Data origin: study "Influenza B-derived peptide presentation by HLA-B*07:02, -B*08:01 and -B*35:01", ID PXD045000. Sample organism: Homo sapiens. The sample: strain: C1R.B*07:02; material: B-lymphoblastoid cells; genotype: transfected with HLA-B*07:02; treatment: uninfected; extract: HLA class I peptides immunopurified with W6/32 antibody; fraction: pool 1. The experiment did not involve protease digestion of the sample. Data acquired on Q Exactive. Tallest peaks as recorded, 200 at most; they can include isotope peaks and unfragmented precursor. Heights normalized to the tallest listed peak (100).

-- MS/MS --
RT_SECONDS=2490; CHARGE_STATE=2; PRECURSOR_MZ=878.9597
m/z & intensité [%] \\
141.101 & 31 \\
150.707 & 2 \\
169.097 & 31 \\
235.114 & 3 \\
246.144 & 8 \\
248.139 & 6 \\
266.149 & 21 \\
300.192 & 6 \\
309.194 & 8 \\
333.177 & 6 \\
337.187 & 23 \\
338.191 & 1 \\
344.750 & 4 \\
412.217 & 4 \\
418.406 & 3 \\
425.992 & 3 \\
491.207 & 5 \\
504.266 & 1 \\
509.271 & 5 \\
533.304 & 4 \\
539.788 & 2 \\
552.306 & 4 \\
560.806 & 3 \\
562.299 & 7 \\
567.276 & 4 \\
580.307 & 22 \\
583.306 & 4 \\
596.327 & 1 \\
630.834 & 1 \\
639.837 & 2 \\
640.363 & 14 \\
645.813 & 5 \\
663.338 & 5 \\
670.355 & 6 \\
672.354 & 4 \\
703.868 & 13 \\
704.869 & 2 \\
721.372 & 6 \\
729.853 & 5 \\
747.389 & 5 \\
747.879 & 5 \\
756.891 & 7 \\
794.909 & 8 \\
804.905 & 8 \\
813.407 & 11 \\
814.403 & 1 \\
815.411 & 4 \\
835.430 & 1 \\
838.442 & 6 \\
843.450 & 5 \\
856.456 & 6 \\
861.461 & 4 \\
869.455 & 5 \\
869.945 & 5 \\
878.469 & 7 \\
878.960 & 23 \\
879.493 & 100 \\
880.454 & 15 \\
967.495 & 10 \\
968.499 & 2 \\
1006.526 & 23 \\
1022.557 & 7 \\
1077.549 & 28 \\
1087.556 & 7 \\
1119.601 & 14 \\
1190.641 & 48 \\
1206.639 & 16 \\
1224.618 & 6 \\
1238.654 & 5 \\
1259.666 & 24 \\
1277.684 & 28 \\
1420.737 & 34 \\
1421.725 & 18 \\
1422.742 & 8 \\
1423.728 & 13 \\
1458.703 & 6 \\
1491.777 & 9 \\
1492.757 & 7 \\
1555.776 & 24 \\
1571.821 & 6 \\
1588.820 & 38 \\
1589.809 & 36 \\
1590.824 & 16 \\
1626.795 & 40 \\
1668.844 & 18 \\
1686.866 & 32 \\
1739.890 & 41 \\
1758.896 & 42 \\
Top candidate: APPAPVHAQHALSFSNL [99%]
Modified residues: none; Calculated monoisotopic mass: 1755.9057 Da; Share of listed intensity explained: 46%; Bond coverage: 14 of 16; Protein: Neurogenic locus notch homolog protein 2 (NOTCH2, Q04721); Order taken from the database: P5-V6, A8-Q9
Fragment matches: 1190.641 is b(12), 1588.820 is y(15), 1420.737 is y(13), 141.101 is a(2), 169.097 is b(2), 1277.684 is b(13), 1077.549 is b(11), 1259.666 is b(13)-H2O, 878.960 is p 2+, 1006.526 is b(10), 337.187 is b(4), 266.149 is b(3), 1668.844 is y(16)-NH3, 703.868 is b(14)-H2O 2+, 813.407 is b(16) 2+, 1491.777 is y(14), 804.905 is b(16)-NH3 2+, 794.909 is y(15) 2+, 309.194 is a(4), 246.144 is y(2), 1087.556 is y(10), 333.177 is y(3), 1224.618 is y(11), 248.139 is b(3)-H2O, 670.355 is b(7), 1571.821 is y(15)-NH3, 869.945 is p-H2O 2+, 869.455 is b(9), 747.389 is b(15)-H2O 2+, 663.338 is y(6)-NH3, 747.879 is b(15)-NH3 2+, 843.450 is y(16) 2+, 533.304 is b(6), 567.276 is y(5), 630.834 is b(13)-NH3 2+, 338.191 is b(4) isotope